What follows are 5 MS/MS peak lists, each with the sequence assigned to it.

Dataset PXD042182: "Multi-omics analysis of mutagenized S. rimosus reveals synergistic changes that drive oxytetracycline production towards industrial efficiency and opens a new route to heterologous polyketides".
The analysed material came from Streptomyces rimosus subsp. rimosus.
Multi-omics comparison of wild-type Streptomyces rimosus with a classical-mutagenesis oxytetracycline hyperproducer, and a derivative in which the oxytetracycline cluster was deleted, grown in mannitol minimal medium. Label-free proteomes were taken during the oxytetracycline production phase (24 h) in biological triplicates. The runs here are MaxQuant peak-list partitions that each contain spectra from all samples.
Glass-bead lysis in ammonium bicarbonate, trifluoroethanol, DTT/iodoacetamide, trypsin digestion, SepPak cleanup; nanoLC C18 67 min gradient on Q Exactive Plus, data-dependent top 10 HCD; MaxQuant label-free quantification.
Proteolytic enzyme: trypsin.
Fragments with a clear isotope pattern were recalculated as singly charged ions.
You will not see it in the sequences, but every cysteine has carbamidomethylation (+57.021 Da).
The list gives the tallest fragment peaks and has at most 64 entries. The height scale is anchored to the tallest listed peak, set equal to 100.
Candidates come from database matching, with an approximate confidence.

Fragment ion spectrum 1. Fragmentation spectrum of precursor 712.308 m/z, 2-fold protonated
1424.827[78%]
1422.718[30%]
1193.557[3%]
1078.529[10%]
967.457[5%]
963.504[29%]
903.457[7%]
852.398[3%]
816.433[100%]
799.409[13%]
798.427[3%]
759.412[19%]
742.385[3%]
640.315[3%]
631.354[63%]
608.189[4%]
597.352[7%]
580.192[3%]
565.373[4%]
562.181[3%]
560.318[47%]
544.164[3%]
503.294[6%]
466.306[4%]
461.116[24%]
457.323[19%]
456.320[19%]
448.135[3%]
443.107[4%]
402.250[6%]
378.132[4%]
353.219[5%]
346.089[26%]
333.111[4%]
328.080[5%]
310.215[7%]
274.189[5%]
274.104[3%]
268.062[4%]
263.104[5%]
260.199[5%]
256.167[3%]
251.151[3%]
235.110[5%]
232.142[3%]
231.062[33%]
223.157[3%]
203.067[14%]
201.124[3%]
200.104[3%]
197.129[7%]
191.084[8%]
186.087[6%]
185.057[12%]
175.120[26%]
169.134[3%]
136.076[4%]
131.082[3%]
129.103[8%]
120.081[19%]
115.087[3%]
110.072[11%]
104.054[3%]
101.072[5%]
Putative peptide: DDDDFGQAGTQVR
Assignment confidence: near certain
Assignments:
1424.827[78%] [n/a]
1422.718[30%] [n/a]
1193.557[3%] [y11]
1078.529[10%] [y10]
967.457[5%] [n/a]
963.504[29%] [y9]
903.457[7%] [n/a]
852.398[3%] [n/a]
816.433[100%] [y8]
799.409[13%] [y8-NH3]
798.427[3%] [y8-H2O]
759.412[19%] [y7]
742.385[3%] [y7-NH3]
640.315[3%] [n/a]
631.354[63%] [y6]
608.189[4%] [b5]
597.352[7%] [n/a]
580.192[3%] [a5]
565.373[4%] [n/a]
562.181[3%] [n/a]
560.318[47%] [y5]
544.164[3%] [n/a]
503.294[6%] [y4]
466.306[4%] [n/a]
461.116[24%] [b4]
457.323[19%] [n/a]
456.320[19%] [n/a]
448.135[3%] [n/a]
443.107[4%] [b4-H2O]
402.250[6%] [y3]
378.132[4%] [DDF internal]
353.219[5%] [n/a]
346.089[26%] [b3]
333.111[4%] [n/a]
328.080[5%] [b3-H2O]
310.215[7%] [n/a]
274.189[5%] [y2]
274.104[3%] [n/a]
268.062[4%] [n/a]
263.104[5%] [DF internal]
260.199[5%] [n/a]
256.167[3%] [n/a]
251.151[3%] [n/a]
235.110[5%] [DF-CO internal]
232.142[3%] [n/a]
231.062[33%] [b2]
223.157[3%] [n/a]
203.067[14%] [a2]
201.124[3%] [n/a]
200.104[3%] [QA internal]
197.129[7%] [n/a]
191.084[8%] [n/a]
186.087[6%] [GQ internal]
185.057[12%] [n/a]
175.120[26%] [y1]
169.134[3%] [n/a]
136.076[4%] [n/a]
131.082[3%] [n/a]
129.103[8%] [n/a]
120.081[19%] [imm. F]
115.087[3%] [n/a]
110.072[11%] [n/a]
104.054[3%] [n/a]
101.072[5%] [imm. Q]

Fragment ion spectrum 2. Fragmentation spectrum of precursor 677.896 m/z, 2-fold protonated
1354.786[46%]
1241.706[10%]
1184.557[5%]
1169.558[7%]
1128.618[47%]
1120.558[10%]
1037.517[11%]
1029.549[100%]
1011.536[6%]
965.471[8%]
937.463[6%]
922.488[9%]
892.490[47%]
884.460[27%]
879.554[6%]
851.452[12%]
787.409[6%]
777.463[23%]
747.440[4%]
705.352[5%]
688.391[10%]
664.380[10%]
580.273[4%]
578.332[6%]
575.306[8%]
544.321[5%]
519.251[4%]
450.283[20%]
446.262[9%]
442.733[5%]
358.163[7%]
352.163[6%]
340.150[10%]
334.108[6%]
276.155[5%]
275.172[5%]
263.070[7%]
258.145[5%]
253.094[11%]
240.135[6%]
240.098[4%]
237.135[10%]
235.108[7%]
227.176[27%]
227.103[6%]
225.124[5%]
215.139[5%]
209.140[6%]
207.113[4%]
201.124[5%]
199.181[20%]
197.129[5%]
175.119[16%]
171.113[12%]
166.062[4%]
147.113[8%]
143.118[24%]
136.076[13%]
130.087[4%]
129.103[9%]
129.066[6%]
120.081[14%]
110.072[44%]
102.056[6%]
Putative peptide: LLVHDLVDKFR
Assignment confidence: near certain
Assignments:
1354.786[46%] [precursor]
1241.706[10%] [y10]
1184.557[5%] [n/a]
1169.558[7%] [n/a]
1128.618[47%] [y9]
1120.558[10%] [n/a]
1037.517[11%] [n/a]
1029.549[100%] [y8]
1011.536[6%] [y8-H2O]
965.471[8%] [n/a]
937.463[6%] [n/a]
922.488[9%] [n/a]
892.490[47%] [y7]
884.460[27%] [n/a]
879.554[6%] [n/a]
851.452[12%] [n/a]
787.409[6%] [n/a]
777.463[23%] [y6]
747.440[4%] [n/a]
705.352[5%] [n/a]
688.391[10%] [n/a]
664.380[10%] [y5]
580.273[4%] [n/a]
578.332[6%] [b5]
575.306[8%] [n/a]
544.321[5%] [n/a]
519.251[4%] [n/a]
450.283[20%] [y3]
446.262[9%] [n/a]
442.733[5%] [n/a]
358.163[7%] [n/a]
352.163[6%] [VHD internal]
340.150[10%] [n/a]
334.108[6%] [n/a]
276.155[5%] [n/a]
275.172[5%] [n/a]
263.070[7%] [n/a]
258.145[5%] [n/a]
253.094[11%] [HD internal]
240.135[6%] [n/a]
240.098[4%] [n/a]
237.135[10%] [VH internal]
235.108[7%] [n/a]
227.176[27%] [b2]
227.103[6%] [n/a]
225.124[5%] [n/a]
215.139[5%] [n/a]
209.140[6%] [VH-CO internal]
207.113[4%] [n/a]
201.124[5%] [n/a]
199.181[20%] [a2]
197.129[5%] [n/a]
175.119[16%] [y1]
171.113[12%] [n/a]
166.062[4%] [n/a]
147.113[8%] [n/a]
143.118[24%] [n/a]
136.076[13%] [n/a]
130.087[4%] [n/a]
129.103[9%] [n/a]
129.066[6%] [n/a]
120.081[14%] [imm. F]
110.072[44%] [imm. H]
102.056[6%] [n/a]

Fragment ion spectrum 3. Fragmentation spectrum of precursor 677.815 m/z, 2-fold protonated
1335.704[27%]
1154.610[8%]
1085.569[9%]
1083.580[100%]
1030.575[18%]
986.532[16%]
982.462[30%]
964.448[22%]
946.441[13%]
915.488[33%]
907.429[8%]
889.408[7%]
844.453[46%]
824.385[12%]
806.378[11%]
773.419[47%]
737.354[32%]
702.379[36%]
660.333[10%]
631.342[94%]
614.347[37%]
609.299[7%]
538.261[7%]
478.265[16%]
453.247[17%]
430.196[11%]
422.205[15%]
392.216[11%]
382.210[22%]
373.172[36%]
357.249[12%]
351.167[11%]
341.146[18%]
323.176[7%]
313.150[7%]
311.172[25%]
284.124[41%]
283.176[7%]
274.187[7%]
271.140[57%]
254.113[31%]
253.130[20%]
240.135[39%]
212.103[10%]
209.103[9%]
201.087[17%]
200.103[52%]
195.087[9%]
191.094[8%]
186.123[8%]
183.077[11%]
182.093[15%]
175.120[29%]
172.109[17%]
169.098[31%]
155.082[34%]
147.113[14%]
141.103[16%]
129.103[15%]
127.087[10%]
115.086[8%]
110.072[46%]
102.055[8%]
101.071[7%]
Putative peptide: LGEHTAGASTGPGEA
Assignment confidence: very likely
Assignments:
1335.704[27%] [n/a]
1154.610[8%] [n/a]
1085.569[9%] [n/a]
1083.580[100%] [n/a]
1030.575[18%] [n/a]
986.532[16%] [n/a]
982.462[30%] [b11]
964.448[22%] [b11-H2O]
946.441[13%] [n/a]
915.488[33%] [n/a]
907.429[8%] [b10-H2O]
889.408[7%] [n/a]
844.453[46%] [n/a]
824.385[12%] [b9]
806.378[11%] [b9-H2O]
773.419[47%] [n/a]
737.354[32%] [b8]
702.379[36%] [n/a]
660.333[10%] [n/a]
631.342[94%] [n/a]
614.347[37%] [n/a]
609.299[7%] [b6]
538.261[7%] [b5]
478.265[16%] [n/a]
453.247[17%] [n/a]
430.196[11%] [y5]
422.205[15%] [n/a]
392.216[11%] [n/a]
382.210[22%] [n/a]
373.172[36%] [y4]
357.249[12%] [n/a]
351.167[11%] [n/a]
341.146[18%] [n/a]
323.176[7%] [n/a]
313.150[7%] [n/a]
311.172[25%] [n/a]
284.124[41%] [n/a]
283.176[7%] [n/a]
274.187[7%] [n/a]
271.140[57%] [n/a]
254.113[31%] [n/a]
253.130[20%] [n/a]
240.135[39%] [n/a]
212.103[10%] [n/a]
209.103[9%] [n/a]
201.087[17%] [y2-H2O]
200.103[52%] [n/a]
195.087[9%] [n/a]
191.094[8%] [n/a]
186.123[8%] [n/a]
183.077[11%] [n/a]
182.093[15%] [n/a]
175.120[29%] [n/a]
172.109[17%] [n/a]
169.098[31%] [n/a]
155.082[34%] [n/a]
147.113[14%] [n/a]
141.103[16%] [n/a]
129.103[15%] [n/a]
127.087[10%] [n/a]
115.086[8%] [n/a]
110.072[46%] [imm. H]
102.055[8%] [imm. E]
101.071[7%] [n/a]

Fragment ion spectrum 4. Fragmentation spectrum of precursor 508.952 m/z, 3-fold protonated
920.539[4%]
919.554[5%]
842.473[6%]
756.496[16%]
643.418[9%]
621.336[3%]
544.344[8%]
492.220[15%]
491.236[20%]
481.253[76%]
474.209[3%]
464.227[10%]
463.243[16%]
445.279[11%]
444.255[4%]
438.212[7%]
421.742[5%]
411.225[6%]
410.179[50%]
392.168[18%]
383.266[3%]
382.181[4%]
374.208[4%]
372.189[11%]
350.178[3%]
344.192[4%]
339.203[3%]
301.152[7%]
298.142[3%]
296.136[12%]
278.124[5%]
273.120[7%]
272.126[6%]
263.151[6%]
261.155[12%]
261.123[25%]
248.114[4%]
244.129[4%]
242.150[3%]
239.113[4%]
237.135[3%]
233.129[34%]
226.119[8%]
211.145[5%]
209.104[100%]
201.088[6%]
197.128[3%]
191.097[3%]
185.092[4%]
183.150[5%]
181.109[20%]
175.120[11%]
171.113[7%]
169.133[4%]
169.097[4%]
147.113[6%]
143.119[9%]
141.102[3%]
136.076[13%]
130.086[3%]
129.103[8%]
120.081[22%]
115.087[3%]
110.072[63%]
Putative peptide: AVAEALGAPAELVWK
Assignment confidence: very likely
Assignments:
920.539[4%] [n/a]
919.554[5%] [n/a]
842.473[6%] [y7]
756.496[16%] [n/a]
643.418[9%] [n/a]
621.336[3%] [n/a]
544.344[8%] [n/a]
492.220[15%] [n/a]
491.236[20%] [n/a]
481.253[76%] [n/a]
474.209[3%] [n/a]
464.227[10%] [n/a]
463.243[16%] [n/a]
445.279[11%] [n/a]
444.255[4%] [n/a]
438.212[7%] [n/a]
421.742[5%] [y7^2]
411.225[6%] [n/a]
410.179[50%] [n/a]
392.168[18%] [n/a]
383.266[3%] [n/a]
382.181[4%] [n/a]
374.208[4%] [n/a]
372.189[11%] [n/a]
350.178[3%] [n/a]
344.192[4%] [n/a]
339.203[3%] [n/a]
301.152[7%] [n/a]
298.142[3%] [n/a]
296.136[12%] [n/a]
278.124[5%] [n/a]
273.120[7%] [n/a]
272.126[6%] [n/a]
263.151[6%] [n/a]
261.155[12%] [n/a]
261.123[25%] [n/a]
248.114[4%] [n/a]
244.129[4%] [n/a]
242.150[3%] [b3]
239.113[4%] [n/a]
237.135[3%] [n/a]
233.129[34%] [n/a]
226.119[8%] [n/a]
211.145[5%] [n/a]
209.104[100%] [n/a]
201.088[6%] [n/a]
197.128[3%] [n/a]
191.097[3%] [n/a]
185.092[4%] [n/a]
183.150[5%] [n/a]
181.109[20%] [n/a]
175.120[11%] [n/a]
171.113[7%] [b2]
169.133[4%] [n/a]
169.097[4%] [n/a]
147.113[6%] [y1]
143.119[9%] [a2]
141.102[3%] [n/a]
136.076[13%] [n/a]
130.086[3%] [y1-NH3]
129.103[8%] [y1-H2O]
120.081[22%] [n/a]
115.087[3%] [n/a]
110.072[63%] [n/a]

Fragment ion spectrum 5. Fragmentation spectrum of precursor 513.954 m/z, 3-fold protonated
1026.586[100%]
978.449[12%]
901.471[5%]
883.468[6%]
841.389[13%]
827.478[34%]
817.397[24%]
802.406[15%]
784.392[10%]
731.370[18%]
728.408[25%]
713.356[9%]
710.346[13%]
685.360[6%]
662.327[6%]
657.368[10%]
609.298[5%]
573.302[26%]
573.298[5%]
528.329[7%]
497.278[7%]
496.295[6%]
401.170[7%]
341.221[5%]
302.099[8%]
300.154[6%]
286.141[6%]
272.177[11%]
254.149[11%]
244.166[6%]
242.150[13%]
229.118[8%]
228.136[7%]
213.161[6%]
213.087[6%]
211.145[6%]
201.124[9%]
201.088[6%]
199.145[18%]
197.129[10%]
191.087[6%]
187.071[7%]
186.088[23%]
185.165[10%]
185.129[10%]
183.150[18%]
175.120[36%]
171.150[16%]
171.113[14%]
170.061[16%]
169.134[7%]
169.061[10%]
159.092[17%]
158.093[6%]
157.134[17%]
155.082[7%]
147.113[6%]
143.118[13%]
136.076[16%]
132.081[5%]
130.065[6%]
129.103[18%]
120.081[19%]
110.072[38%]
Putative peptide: GQIVAAVVAGTPETAR
Assignment confidence: very likely
Assignments:
1026.586[100%] [n/a]
978.449[12%] [n/a]
901.471[5%] [y9]
883.468[6%] [y9-H2O]
841.389[13%] [n/a]
827.478[34%] [n/a]
817.397[24%] [n/a]
802.406[15%] [y8]
784.392[10%] [y8-H2O]
731.370[18%] [y7]
728.408[25%] [n/a]
713.356[9%] [y7-H2O]
710.346[13%] [n/a]
685.360[6%] [n/a]
662.327[6%] [n/a]
657.368[10%] [n/a]
609.298[5%] [n/a]
573.302[26%] [n/a]
573.298[5%] [y5]
528.329[7%] [n/a]
497.278[7%] [n/a]
496.295[6%] [n/a]
401.170[7%] [n/a]
341.221[5%] [n/a]
302.099[8%] [n/a]
300.154[6%] [n/a]
286.141[6%] [n/a]
272.177[11%] [n/a]
254.149[11%] [n/a]
244.166[6%] [n/a]
242.150[13%] [n/a]
229.118[8%] [n/a]
228.136[7%] [n/a]
213.161[6%] [n/a]
213.087[6%] [n/a]
211.145[6%] [n/a]
201.124[9%] [n/a]
201.088[6%] [n/a]
199.145[18%] [n/a]
197.129[10%] [n/a]
191.087[6%] [n/a]
187.071[7%] [n/a]
186.088[23%] [b2]
185.165[10%] [n/a]
185.129[10%] [n/a]
183.150[18%] [n/a]
175.120[36%] [y1]
171.150[16%] [n/a]
171.113[14%] [n/a]
170.061[16%] [n/a]
169.134[7%] [n/a]
169.061[10%] [b2-NH3]
159.092[17%] [n/a]
158.093[6%] [a2]
157.134[17%] [n/a]
155.082[7%] [n/a]
147.113[6%] [n/a]
143.118[13%] [n/a]
136.076[16%] [n/a]
132.081[5%] [n/a]
130.065[6%] [n/a]
129.103[18%] [n/a]
120.081[19%] [n/a]
110.072[38%] [n/a]